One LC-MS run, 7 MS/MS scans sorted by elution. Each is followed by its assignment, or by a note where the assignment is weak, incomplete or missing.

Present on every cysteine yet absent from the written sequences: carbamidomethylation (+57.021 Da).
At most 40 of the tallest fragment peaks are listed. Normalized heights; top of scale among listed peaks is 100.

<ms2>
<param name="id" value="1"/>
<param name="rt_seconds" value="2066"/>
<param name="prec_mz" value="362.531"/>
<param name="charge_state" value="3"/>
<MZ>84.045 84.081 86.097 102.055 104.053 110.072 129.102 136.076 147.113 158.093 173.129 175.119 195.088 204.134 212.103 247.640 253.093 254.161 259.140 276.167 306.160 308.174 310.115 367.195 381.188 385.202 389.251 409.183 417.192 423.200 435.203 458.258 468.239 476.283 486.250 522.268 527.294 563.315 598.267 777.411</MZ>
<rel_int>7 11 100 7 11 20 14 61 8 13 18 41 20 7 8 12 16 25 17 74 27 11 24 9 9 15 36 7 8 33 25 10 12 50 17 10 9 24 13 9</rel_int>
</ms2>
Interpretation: LGHDVSSITR picked at isotope +1
How sure: very high, 99%
Ions assigned:
86.097: L/I immonium
110.072: H immonium
158.093: y1-NH3
175.119: y1
195.088: GH internal
212.103: b4^2+
253.093: HD internal
259.140: y2-NH3
276.167: y2
308.174: b3
310.115: GHD internal
389.251: y3
409.183: GHDV internal
423.200: b4
476.283: y4
486.250: y9^2+
522.268: b5
563.315: y5
777.411: y7

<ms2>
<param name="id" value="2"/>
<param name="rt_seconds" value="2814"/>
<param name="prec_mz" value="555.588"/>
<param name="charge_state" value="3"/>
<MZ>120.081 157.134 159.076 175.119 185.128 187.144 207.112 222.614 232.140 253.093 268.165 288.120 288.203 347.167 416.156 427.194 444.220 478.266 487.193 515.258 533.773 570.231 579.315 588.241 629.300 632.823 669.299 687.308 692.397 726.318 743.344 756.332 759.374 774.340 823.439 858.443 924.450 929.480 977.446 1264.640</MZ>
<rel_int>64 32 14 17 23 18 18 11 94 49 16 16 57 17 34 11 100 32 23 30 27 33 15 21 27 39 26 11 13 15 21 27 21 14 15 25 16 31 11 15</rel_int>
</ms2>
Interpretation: DHYATVSFNNAPDGR picked at isotope +1
How sure: very high, 99%
Ions assigned:
120.081: F immonium
175.119: y1
222.614: y4^2+
232.140: y2
253.093: b2
347.167: y3
416.156: b3
427.194: y4-NH3
444.220: y4
487.193: b4
515.258: y5
570.231: b5-H2O
588.241: b5
629.300: y6
669.299: b6-H2O
687.308: b6
726.318: y7-NH3
743.344: y7
756.332: b7-H2O
774.340: b7
977.446: y9

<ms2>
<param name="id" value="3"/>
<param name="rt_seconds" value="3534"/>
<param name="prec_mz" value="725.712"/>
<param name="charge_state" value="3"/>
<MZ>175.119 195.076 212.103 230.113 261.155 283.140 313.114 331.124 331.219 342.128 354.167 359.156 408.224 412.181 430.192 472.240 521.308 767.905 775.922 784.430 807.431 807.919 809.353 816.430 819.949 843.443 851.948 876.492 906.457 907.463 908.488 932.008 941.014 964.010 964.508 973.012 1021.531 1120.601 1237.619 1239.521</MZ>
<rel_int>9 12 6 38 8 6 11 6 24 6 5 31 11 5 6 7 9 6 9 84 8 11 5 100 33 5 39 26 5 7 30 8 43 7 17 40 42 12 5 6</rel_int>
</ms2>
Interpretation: TQELAPGQSQILTM[Oxidation]TIDRR picked at isotope +1
How sure: high, 90%
Ions assigned:
175.119: y1
212.103: b2-H2O
230.113: b2
283.140: PGQ internal
331.219: y2
342.128: b3-NH3
359.156: b3
472.240: b4
767.905: y13^2+
784.430: y14-CH4SO^2+
807.431: y14-H2O^2+
807.919: y14-NH3^2+
816.430: y14^2+
819.949: y15-CH4SO^2+
851.948: y15^2+
876.492: y16-CH4SO^2+
908.488: y16^2+
941.014: y17-CH4SO^2+
964.010: y17-H2O^2+
964.508: y17-H2O^2+ M+1
973.012: y17^2+

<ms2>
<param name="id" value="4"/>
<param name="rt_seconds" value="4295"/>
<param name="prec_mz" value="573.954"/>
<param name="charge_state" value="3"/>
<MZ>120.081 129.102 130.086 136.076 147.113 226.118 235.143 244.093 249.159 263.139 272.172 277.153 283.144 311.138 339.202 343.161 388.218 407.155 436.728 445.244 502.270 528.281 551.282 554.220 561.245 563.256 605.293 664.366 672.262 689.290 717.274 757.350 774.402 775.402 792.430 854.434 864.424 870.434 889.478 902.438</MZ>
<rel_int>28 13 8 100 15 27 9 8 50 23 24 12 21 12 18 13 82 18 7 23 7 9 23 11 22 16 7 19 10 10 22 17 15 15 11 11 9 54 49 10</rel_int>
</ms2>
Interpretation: FYENYLPQLYPGSK picked at isotope +1
How sure: very high, 99%
Ions assigned:
120.081: F immonium
129.102: y1-H2O
130.086: y1-NH3
136.076: Y immonium
147.113: y1
226.118: PQ internal
244.093: EN internal
249.159: YL-CO internal
277.153: YL internal
283.144: a2
311.138: b2
339.202: LPQ internal
388.218: y4
407.155: YEN internal
436.728: y8-NH3^2+
445.244: y8^2+
551.282: y5
554.220: b4
664.366: y6
775.402: y7-NH3
792.430: y7
889.478: y8

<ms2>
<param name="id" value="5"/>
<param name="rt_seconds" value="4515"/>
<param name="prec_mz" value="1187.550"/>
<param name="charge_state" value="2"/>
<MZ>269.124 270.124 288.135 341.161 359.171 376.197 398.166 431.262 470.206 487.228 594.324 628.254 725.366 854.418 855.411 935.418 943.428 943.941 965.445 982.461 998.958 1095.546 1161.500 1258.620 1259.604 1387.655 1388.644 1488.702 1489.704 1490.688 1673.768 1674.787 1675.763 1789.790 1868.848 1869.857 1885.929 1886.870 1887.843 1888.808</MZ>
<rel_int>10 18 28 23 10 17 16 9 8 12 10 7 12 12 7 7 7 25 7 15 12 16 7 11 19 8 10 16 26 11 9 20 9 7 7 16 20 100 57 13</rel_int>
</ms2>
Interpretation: WTAQPDGQ[Deamidated]TEYLQEMYNAVK picked at isotope +1
How sure: low, 55%
Also possible: WTAQPDGQTEYLQEMYNAVK picked at isotope +2 (very low, 35%)
Ions assigned under the best match:
270.124: b2-H2O
288.135: b2
341.161: b3-H2O
359.171: b3
398.166: QPDG internal
431.262: y4
470.206: b4-NH3
487.228: b4
594.324: y5
725.366: y6
854.418: y7
935.418: y16-NH3^2+
943.941: y16^2+
965.445: y8-NH3
982.461: y8
998.958: y17-H2O^2+
1095.546: y9
1258.620: y10
1387.655: y11
1488.702: y12
1489.704: y12 M+1
1674.787: y14
1789.790: y15
1868.848: y16-H2O
1869.857: y16-NH3
1886.870: y16

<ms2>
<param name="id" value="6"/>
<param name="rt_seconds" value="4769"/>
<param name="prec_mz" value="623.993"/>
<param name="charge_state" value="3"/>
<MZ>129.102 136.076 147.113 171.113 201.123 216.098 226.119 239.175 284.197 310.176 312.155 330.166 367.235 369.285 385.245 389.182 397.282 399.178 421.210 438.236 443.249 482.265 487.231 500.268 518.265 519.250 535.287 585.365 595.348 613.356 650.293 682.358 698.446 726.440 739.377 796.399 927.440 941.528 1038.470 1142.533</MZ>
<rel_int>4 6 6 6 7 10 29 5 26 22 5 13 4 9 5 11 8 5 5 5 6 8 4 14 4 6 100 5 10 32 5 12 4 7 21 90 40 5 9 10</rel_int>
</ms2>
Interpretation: LGIITDISQMGGFPQYK picked at isotope +2
How sure: very high, 99%
Ions assigned:
129.102: y1-H2O
136.076: Y immonium
147.113: y1
171.113: b2
201.123: IS internal
216.098: SQ internal
226.119: PQ internal
284.197: b3
310.176: y2
312.155: ITD-H2O internal
330.166: ITD internal
369.285: a4
385.245: GIIT internal
389.182: PQY internal
397.282: b4
421.210: y3-NH3
438.236: y3
443.249: IITD internal
518.265: y4-NH3
535.287: y4
585.365: a6
595.348: b6-H2O
613.356: b6
682.358: y5
698.446: a7
726.440: b7
739.377: y6
796.399: y7
927.440: y8
941.528: b9
1038.470: y9-NH3
1142.533: y10

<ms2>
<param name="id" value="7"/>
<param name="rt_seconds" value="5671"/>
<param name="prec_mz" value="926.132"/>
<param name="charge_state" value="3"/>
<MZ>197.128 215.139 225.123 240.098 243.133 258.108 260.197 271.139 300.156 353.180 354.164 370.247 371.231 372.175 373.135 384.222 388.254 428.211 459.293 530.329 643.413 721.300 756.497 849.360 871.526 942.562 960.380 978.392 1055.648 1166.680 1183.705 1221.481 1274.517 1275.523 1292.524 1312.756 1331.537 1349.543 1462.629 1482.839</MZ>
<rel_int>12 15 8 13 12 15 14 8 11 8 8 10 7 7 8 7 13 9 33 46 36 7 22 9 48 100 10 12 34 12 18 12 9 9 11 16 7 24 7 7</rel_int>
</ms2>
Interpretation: ELESFDQEDQAGLEQLADLLAAQIK picked at isotope +2
How sure: very high, 99%
Ions assigned:
215.139: a2
225.123: b2-H2O
240.098: QE-H2O internal
243.133: b2
258.108: QE internal
260.197: y2
271.139: AAQ internal
300.156: GLE internal
354.164: b3-H2O
371.231: y3-NH3
372.175: b3
373.135: DQE internal
384.222: LAAQ internal
388.254: y3
428.211: GLEQ internal
459.293: y4
530.329: y5
643.413: y6
721.300: b6
756.497: y7
849.360: b7
871.526: y8
942.562: y9
960.380: b8-H2O
978.392: b8
1055.648: y10
1166.680: y11-NH3
1183.705: y11
1221.481: b10
1274.517: b11-H2O
1275.523: b11-H2O M+1
1292.524: b11
1312.756: y12
1331.537: b12-H2O
1349.543: b12
1462.629: b13
1482.839: y14

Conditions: Organism of origin: Segatella baroniae B14. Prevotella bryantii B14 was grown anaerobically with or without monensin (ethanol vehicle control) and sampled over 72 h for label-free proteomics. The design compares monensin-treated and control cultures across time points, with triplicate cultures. Sample details: strain: B14; material: cells; medium: M2-B. Digested with trypsin. Mass spectrometer Q Exactive HF, fragmentation HCD.